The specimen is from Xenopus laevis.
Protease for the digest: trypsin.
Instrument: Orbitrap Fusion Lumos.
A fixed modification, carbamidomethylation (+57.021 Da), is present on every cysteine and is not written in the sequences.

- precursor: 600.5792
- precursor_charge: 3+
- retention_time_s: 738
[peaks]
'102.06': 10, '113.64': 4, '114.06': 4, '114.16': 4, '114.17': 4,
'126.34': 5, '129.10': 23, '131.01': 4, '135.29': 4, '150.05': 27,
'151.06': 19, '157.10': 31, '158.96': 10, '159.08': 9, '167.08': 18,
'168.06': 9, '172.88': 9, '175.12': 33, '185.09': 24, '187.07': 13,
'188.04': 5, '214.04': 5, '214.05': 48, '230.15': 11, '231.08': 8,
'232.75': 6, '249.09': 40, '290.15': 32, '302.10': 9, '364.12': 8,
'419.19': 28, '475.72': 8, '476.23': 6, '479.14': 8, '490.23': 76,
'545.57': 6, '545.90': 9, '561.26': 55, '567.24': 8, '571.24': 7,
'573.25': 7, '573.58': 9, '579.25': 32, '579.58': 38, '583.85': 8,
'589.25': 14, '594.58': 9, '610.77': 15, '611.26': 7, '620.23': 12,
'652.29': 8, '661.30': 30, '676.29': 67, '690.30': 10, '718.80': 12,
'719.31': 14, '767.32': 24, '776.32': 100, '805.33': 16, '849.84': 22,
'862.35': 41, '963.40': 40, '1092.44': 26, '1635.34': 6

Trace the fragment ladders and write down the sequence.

Converting the precursor at m/z 600.5792 (3+) to neutral mass gives 1798.716 Da.

y series, C-terminal residue first, counted from water plus a proton (19.018):
y1 175.12: +156.10 = R
y2 290.15: +115.03 = D
y3 419.19: +129.04 = E
y4 490.23: +71.04 = A
y5 561.26: +71.03 = A
y6 676.29: +115.03 = D
y7 805.33: +129.04 = E
y8 862.35: +57.02 = G
y9 963.40: +101.05 = T
y10 1092.44: +129.04 = E
Last y -> MH+ (whole peptide): 707.28 = an open gap

b ions: N-terminus first, starting mass one proton (1.007):
b2 249.09: +248.08 = perhaps M(+15.99) + T (order unknown)
b3 364.12: +115.03 = D
b4 479.14: +115.02 = D

From b 479.14, y 1092.44 and the neutral mass: 229.15 = perhaps K + T (order unknown)

These singly charged ions give only part of the sequence: {248.08}DD{229.15}ETGEDAAEDR.

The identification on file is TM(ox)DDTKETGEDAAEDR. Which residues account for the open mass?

Gap 248.08 -> TM(ox) (248.083)
Gap 229.15 -> TK (229.143)
The peptide's calculated mass is 1798.716 Da.

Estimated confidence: 99%
Marked peaks:
102.06  immonium E
159.08  TG internal
175.12  y1+
185.09  b2-CH4SO+
187.07  GE internal
230.15  TK internal
231.08  b2-H2O+
249.09  b2+
290.15  y2+
302.10  GED internal
364.12  b3+
419.19  y3+
479.14  b4+
490.23  y4+
561.26  y5+
579.25  precursor-CH4SO+++
579.58  precursor-CH4SO+++ 13C
594.58  precursor-H2O+++
610.77  y11++
620.23  b11++
652.29  y12-H2O++
661.30  y12++
676.29  y6+
718.80  y13++
719.31  y13++ 13C
767.32  y14-H2O++
776.32  y14++
805.33  y7+
849.84  y15++
862.35  y8+
963.40  y9+
1092.44  y10+